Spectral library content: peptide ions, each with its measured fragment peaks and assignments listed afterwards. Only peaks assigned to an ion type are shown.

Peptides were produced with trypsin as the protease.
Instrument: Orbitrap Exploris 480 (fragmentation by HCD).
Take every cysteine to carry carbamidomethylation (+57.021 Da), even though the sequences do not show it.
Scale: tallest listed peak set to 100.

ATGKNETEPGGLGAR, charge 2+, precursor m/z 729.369
129.066	15	int GA
175.119	14	y1
186.123	43	int GK
303.177	6	y3
358.208	6	b4
455.223	8	b5-NH3
472.251	10	b5
601.292	10	b6
614.818	12	y12^2
627.357	100	y7
643.327	21	y13^2
693.851	6	y14^2
720.365	26	parent-H2O^2
720.854	34	parent-NH3^2
756.399	21	y8
831.383	9	b8
857.446	48	y9
968.475	8	y10-H2O
986.490	41	y10
1083.510	9	y11-NH3
1100.531	95	y11
1285.652	7	y13
Posterior probability: 99%

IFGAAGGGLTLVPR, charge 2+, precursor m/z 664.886
120.081	80	F immonium
175.119	9	y1
205.097	16	int FG
233.165	58	a2
261.159	20	b2
272.172	34	y2
276.134	27	int FGA
318.181	42	b3
347.171	16	int FGAA
361.221	11	a4
371.240	8	y3
389.217	6	b4
484.322	6	y4
585.371	22	y5
755.479	17	y7
812.497	25	y8
869.518	100	y9
940.555	72	y10
1011.589	16	y11
1068.614	94	y12
1215.679	13	y13
Posterior probability: 99%

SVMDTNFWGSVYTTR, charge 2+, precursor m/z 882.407
120.081	12	F immonium
136.075	7	Y immonium
159.112	50	a2
175.119	13	y1
187.107	50	b2
216.098	5	int TN
217.082	5	int DT
247.075	10	int MD
276.167	9	y2
331.123	5	int DTN
348.122	9	int MDT
363.168	4	int TNF
377.214	12	y3
433.173	6	b4
462.163	3	int MDTN
478.193	4	int DTNF
516.212	6	b5-H2O
534.220	4	b5
540.277	27	y4
639.349	9	y5
726.377	15	y6
783.398	100	y7
795.329	8	b7
952.458	4	y8-NH3
969.477	90	y8
1116.544	43	y9
1230.590	35	y10
1331.634	20	y11
1446.660	27	y12
1577.702	17	y13
Posterior probability: 99%

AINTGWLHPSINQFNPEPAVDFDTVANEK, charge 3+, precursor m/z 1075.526
110.071	25	H immonium
120.081	17	F immonium
129.102	7	y1-H2O
147.113	7	y1
157.133	18	a2
169.097	14	int PA
185.128	14	b2
199.107	11	int PE-CO
212.102	8	int NP
216.097	9	int NT
227.102	26	int PE
299.171	8	b3
341.145	9	int NPE
383.192	7	b4-NH3
461.235	13	y4
653.319	44	y12^2
661.350	14	y6
776.371	8	y7
893.460	18	b8
923.446	15	y8
1038.473	24	y9
1137.543	18	y10
1190.627	10	b11
1208.577	8	y11
1304.677	11	b12
1305.631	100	y12
1432.734	12	b13
1531.724	44	y14
1579.798	13	b14
1693.846	26	b15
Posterior probability: 99%

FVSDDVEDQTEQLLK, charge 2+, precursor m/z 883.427
120.081	78	F immonium
129.102	25	y1-H2O
147.113	19	y1
187.108	9	int VS
219.149	100	a2
247.143	31	b2
318.093	24	int SDD
417.161	12	int VSDD
501.340	12	y4
546.218	9	b5-H2O
564.228	10	b5
731.430	11	y6
842.466	11	y7-NH3
859.490	15	y7
974.511	24	y8
1103.559	69	y9
1202.623	26	y10
1317.651	19	y11
1432.681	14	y12
1519.714	68	y13
Posterior probability: 99%